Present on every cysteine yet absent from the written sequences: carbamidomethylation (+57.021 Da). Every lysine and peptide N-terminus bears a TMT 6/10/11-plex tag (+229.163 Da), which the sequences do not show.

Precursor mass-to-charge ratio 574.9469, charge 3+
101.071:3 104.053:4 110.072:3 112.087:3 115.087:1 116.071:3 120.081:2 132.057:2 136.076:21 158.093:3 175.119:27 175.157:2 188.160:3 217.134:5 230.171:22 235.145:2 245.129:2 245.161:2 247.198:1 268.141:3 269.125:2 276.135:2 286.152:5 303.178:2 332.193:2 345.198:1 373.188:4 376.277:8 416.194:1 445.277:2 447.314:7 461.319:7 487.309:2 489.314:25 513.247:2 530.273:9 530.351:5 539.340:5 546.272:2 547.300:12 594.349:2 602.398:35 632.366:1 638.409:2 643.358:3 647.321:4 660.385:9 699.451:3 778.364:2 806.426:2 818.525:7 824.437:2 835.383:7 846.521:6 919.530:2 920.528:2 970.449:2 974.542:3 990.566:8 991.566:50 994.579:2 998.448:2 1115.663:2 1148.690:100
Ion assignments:
104.053  imm M
136.076  imm Y
230.171  whole tag
345.198  b1
376.277  y1
447.314  y2
530.351  y3-CH4SO
546.272  b3
594.349  y3
647.321  b4
778.364  b5
835.383  b6
970.449  a7
998.448  b7
Top candidate: DNSTMGYMM[Oxidation]AK, probability 85%
Mods: oxidation on M9
Elemental formula: C66[13C]8H121N15[15N]2O23S3
Explained intensity: 19%
Bonds covered: 9 of 10
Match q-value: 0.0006
Precursor neutral mass: 1721.819 Da
Stretches of unproven order: N2-S3

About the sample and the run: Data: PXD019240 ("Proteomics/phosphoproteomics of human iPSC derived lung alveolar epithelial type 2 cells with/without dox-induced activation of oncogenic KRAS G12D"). The origin of the sample is Homo sapiens. Protein digestion was performed with trypsin. Measurements were performed with Q Exactive HF-X as the instrument. The peak lists were processed by MaxQuant, which moves fragments of known charge to their 1+ m/z.